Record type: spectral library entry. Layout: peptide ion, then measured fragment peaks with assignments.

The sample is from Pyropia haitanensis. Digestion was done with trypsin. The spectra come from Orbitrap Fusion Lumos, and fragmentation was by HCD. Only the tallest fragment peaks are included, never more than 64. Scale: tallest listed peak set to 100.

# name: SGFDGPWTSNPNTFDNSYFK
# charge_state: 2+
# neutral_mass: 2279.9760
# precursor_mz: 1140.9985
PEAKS
159.0924, 10.81 = W immonium
178.2362, 56.93
256.1444, 16.30 = internal-PW-CO
284.1395, 13.95 = internal-PW
286.5243, 6.35
294.1828, 20.96 = y(2)
313.1593, 10.52
341.1637, 9.16 = internal-GPW
385.1849, 8.56
407.1610, 6.38 = b(4)
428.1991, 5.94
457.2428, 10.50 = y(3)
511.2258, 6.43
529.2346, 7.74
530.2203, 7.12
544.2791, 12.67 = y(4)
557.2377, 6.95
608.2561, 6.73
625.2614, 6.99
627.3000, 6.05
658.3217, 25.22 = y(5)
659.3154, 15.30
660.3016, 7.26
701.3082, 6.29
729.2952, 11.82 = b(7)-H2O
757.3339, 7.32
773.3436, 23.01 = y(6)
774.3364, 12.66
830.3301, 9.67
920.4331, 17.93 = y(7)
921.4002, 11.99
1021.4602, 12.94 = y(8)
1135.4940, 12.05 = y(9)
1214.5514, 10.54 = y(10)-H2O
1215.5428, 19.96 = y(10)-NH3
1216.5659, 9.94
1232.5645, 100.00 = y(10)
1346.6168, 21.30 = y(11)
1433.6367, 36.89 = y(12)
1534.6836, 18.40 = y(13)
1535.6842, 25.90 = y(13) 13C
1536.5880, 7.56
END
Conf.: 99%

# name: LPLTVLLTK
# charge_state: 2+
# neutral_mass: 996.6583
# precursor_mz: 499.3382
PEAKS
104.3095, 6.25
110.0716, 8.00
112.8948, 8.13
120.0802, 23.77
129.1025, 11.71 = y(1)-H2O
130.0858, 10.56 = y(1)-NH3
136.0761, 14.50
140.1449, 10.00
146.0759, 9.39
147.1122, 29.08 = y(1)
155.0868, 9.39
159.0922, 31.84
170.0597, 22.72
175.1192, 15.34
178.2248, 100.00
178.2605, 21.59
183.1496, 84.52 = a(2)
211.1431, 48.95 = b(2)
248.1600, 16.32 = y(2)
272.1731, 16.67
282.1821, 17.92
298.1168, 13.45
309.2059, 12.33
324.2296, 17.79 = b(3)
361.2457, 15.49 = y(3)
433.7961, 15.60 = y(8)-H2O++
442.7972, 93.07 = y(8)++
450.1967, 17.86
464.2226, 16.03
466.2388, 23.03
533.2827, 15.49
573.3948, 17.47 = y(5)
583.4370, 25.05
674.4492, 99.61 = y(6)
739.5156, 17.79
787.5309, 72.71 = y(7)
810.5476, 19.20
811.5317, 18.37
884.5930, 34.28 = y(8)
END
Conf.: 99%

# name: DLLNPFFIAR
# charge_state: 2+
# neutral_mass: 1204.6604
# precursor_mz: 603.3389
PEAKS
116.1718, 2.63
120.0807, 4.61 = F immonium
136.0768, 3.08
175.1183, 6.48 = y(1)
178.2003, 10.38
178.2381, 33.81
183.1132, 5.12
200.1035, 7.01
201.1234, 58.94 = a(2)
228.1337, 6.49 = internal-LN
229.1192, 45.04 = b(2)
245.1270, 5.36
246.1609, 6.35 = y(2)
287.1333, 5.04
315.1302, 4.00
316.0969, 5.52
342.2045, 9.02 = b(3)
359.2465, 6.69 = y(3)
375.7248, 8.88 = y(6)++
376.2177, 6.90
386.6363, 4.43
392.1969, 4.71 = internal-PFF
415.7148, 6.14
456.2321, 4.26
480.2178, 9.31
506.3047, 12.81 = y(4)
582.3138, 4.94
586.2650, 5.02
587.3448, 4.89
653.3740, 6.76 = y(5)
665.1637, 5.85
750.4343, 100.00 = y(6)
864.4750, 44.92 = y(7)
977.5627, 16.14 = y(8)
END
Conf.: 99%

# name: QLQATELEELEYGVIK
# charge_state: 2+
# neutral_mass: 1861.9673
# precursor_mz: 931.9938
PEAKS
169.1323, 11.39
175.1189, 17.37
178.2088, 18.19
178.2490, 14.94
196.1443, 28.51
197.1287, 57.51
200.1037, 12.81 = internal-QA
214.1554, 62.84 = a(2)
224.1400, 30.53 = b(2)-H2O
225.1256, 24.84 = b(2)-NH3
242.1505, 34.92 = b(2)
260.1973, 31.91 = y(2)
283.1402, 12.82
284.1281, 17.79
290.1474, 12.80
352.2013, 24.14 = b(3)-H2O
353.1850, 100.00 = b(3)-NH3
354.1834, 20.24
370.2093, 38.33 = b(3)
372.1783, 19.04 = internal-ELE
416.2898, 34.17 = y(4)
423.2308, 13.14 = b(4)-H2O
424.2272, 22.62 = b(4)-NH3
441.2417, 11.36 = b(4)
507.2579, 24.25
508.2545, 11.90
525.2709, 15.81 = b(5)-NH3
579.3528, 55.79 = y(5)
636.3037, 23.74
653.3198, 13.19 = b(6)-H2O
654.3211, 13.20 = b(6)-NH3
655.3079, 13.29
673.3123, 15.97
708.3898, 30.56 = y(6)
767.3915, 12.89 = b(7)-NH3
821.4734, 24.51 = y(7)
895.4253, 10.75
914.4672, 13.37
915.4484, 15.52
922.9957, 10.87 = precursor-H2O++
923.4946, 19.84 = precursor-NH3++
950.5219, 38.70 = y(8)
951.5116, 15.55
963.4340, 21.79
1024.4938, 18.36 = b(9)-H2O
1034.4777, 21.93
1079.5580, 52.01 = y(9)
1148.5487, 13.73
1192.6432, 44.61 = y(10)
1193.6354, 48.37
1266.6466, 13.72
1267.6187, 11.85 = b(11)-NH3
1279.6252, 11.30
1321.6899, 37.47 = y(11)
1422.7518, 42.98 = y(12)
1423.7423, 43.38
1487.6934, 10.51 = b(13)-NH3
1493.7688, 39.19 = y(13)
1494.7805, 42.78 = y(13) 13C
1495.7355, 12.61
1604.7847, 14.19 = y(14)-NH3
1621.8269, 18.62 = y(14)
1622.8544, 20.20
1623.7904, 12.02
END
Conf.: 99%